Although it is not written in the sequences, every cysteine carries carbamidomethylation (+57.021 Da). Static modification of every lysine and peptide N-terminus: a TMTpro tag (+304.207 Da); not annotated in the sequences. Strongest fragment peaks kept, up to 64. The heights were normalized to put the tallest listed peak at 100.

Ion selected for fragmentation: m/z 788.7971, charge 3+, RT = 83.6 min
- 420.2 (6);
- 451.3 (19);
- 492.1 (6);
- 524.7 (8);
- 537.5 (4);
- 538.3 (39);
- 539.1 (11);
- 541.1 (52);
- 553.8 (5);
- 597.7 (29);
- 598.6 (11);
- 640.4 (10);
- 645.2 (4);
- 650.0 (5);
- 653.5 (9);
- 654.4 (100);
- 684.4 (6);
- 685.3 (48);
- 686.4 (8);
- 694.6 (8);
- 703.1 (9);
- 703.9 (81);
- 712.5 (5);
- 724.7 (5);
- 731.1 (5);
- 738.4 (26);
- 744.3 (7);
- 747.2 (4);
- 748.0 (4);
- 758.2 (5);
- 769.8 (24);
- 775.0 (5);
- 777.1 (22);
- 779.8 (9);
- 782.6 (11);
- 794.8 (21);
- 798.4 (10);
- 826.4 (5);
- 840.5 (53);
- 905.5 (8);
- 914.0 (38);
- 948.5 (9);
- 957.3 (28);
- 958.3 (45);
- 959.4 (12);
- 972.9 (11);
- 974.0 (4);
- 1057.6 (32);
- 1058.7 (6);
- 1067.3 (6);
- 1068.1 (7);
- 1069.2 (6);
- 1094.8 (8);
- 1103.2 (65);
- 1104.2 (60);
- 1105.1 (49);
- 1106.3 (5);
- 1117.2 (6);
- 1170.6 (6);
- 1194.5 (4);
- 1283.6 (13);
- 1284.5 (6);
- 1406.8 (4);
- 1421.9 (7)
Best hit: DNKDLIVCLFSK (confidence 99%)
Molecular formula: C88[13C]21H181N19[15N]6O29S; Precursor error: -0.4 ppm; Matched intensity: 59%; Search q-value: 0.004; Observed mass: 2363.369 Da; Order not fixed by the main ion series: N2-D4
Peak identities:
y_1 451.3
y_2 538.3
y_3 685.3
y_4 798.4
y_5 958.3
y_6 1057.6
y_7 1170.6
y_8 1283.6
y_11++ 972.9
b_1 420.2
b_4++ 541.1
b_5 1194.5
b_5++ 597.7
b_6++ 654.4
b_7 1406.8
b_7++ 703.9
b_9++ 840.5
b_10++ 914.0
b_11++ 957.3
b_8-H2O++ 775.0
b_3-H2O or b_11-H2O++ 948.5
y_2 M+1 539.1
y_3 M+1 686.4
y_5 M+1 959.4
y_6 M+1 1058.7
y_8 M+1 1284.5

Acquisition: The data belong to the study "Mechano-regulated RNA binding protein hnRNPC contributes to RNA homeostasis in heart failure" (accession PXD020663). This one is from Homo sapiens. Digestion enzyme: trypsin. Spectra were acquired by CID fragmentation; the instrument was Orbitrap Fusion Lumos. Fragment masses are of low resolution, good to about 0.5 m/z.